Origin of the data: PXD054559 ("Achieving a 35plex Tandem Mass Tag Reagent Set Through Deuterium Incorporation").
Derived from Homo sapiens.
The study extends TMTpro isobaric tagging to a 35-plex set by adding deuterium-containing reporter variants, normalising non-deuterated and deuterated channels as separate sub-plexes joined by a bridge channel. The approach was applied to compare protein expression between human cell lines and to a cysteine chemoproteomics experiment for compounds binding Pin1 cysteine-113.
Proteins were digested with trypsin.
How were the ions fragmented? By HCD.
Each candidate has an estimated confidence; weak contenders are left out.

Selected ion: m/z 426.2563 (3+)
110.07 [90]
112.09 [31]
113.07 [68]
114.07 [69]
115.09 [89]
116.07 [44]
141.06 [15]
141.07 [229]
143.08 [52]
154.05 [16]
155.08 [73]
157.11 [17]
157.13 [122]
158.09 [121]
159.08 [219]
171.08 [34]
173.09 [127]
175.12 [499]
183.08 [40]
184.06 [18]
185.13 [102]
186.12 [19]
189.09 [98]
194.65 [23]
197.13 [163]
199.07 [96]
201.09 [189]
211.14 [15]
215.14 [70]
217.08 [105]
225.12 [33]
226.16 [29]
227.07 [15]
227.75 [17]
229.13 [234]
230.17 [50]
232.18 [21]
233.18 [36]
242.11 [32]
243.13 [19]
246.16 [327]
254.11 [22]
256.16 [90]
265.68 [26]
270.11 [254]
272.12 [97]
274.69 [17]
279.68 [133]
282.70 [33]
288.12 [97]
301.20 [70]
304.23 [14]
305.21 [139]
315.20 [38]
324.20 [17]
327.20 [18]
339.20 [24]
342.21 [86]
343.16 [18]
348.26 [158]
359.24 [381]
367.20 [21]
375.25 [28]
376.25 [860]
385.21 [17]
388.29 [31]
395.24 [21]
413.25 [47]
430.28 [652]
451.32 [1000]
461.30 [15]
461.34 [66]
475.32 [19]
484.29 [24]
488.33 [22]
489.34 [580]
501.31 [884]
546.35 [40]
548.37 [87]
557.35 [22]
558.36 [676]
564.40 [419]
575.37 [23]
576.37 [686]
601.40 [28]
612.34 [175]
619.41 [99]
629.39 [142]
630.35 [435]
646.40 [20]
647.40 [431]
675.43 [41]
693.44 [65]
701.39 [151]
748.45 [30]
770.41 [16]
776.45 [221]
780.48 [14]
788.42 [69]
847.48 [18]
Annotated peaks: 175.12 is y1 +R; 246.16 is y2 +A; 359.24 is y3 +L; 430.28 is y4 +A; 501.31 is y5 +A; 630.35 is y6 +E; 701.39 is y7 +A; 788.42 is y8 +S; 376.25 is b1 +[TMTpro]-A; 489.34 is b2 +L; 576.37 is b3 +S; 647.40 is b4 +A; 776.45 is b5 +E; 847.48 is b6 +A; 157.11 is y1-H2O; 158.09 is y1-NH3; 229.13 is y2-NH3; 342.21 is y3-NH3; 413.25 is y4-NH3; 484.29 is y5-NH3; 612.34 is y6-H2O; 770.41 is y8-H2O; 558.36 is b3-H2O; 629.39 is b4-H2O; 348.26 is a1; 461.34 is a2; 548.37 is a3; 619.41 is a4; 748.45 is a5; 115.09 is internal AA-CO; 141.07 is internal SA-H2O; 143.08 is internal AA; 157.13 is internal AL-CO; 159.08 is internal SA; 173.09 is internal AE-CO; 183.08 is internal AE-H2O; 185.13 is internal AL; 201.09 is internal AE; 254.11 is internal AEA-H2O; 256.16 is internal AAL; 270.11 is internal SAE-H2O; 272.12 is internal AEA; 288.12 is internal SAE; 327.20 is internal AALA; 343.16 is internal AEAA; 385.21 is internal EAAL; 112.09 is R-NH3 immonium; 305.21 is intact tag
Shortlist:
1. [TMTpro]-ALSAEAALAR: 99%
PTMs: a TMTpro tag on the N-terminus
Molecular formula: C49[13C]7H98N14[15N]2O17
Share of listed intensity explained: 74%
Bonds covered: 9 of 9
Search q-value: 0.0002
From protein: Protein arginine N-methyltransferase 3 (PRMT3, O60678)
Protein positions: 169-178
Organism: Homo sapiens
Measured neutral mass: 1275.747 Da